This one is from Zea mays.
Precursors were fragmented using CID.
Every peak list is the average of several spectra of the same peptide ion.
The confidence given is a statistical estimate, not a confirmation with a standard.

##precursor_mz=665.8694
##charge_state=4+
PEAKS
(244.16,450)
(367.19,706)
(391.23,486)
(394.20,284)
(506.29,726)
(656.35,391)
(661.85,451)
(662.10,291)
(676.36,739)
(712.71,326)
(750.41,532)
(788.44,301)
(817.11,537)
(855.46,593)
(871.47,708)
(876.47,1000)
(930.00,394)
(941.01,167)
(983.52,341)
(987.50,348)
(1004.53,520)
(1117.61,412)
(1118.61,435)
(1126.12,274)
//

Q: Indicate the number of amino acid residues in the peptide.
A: Number of residues: 25.

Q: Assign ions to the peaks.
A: 244.16 (y2), 391.23 (y3), 394.20 (b4-H2O), 656.35 (y12++), 676.36 (y6), 712.71 (y20+++), 750.41 (y21+++), 817.11 (y23+++), 871.47 (y16++), 876.47 (y8), 983.52 (y18++), 987.50 (y9-NH3), 1004.53 (y9), 1117.61 (y10), 1118.61 (y10 iso1)

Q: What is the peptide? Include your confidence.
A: PNSILGLSHGFLLGHLQSLGLDFPK, 0.99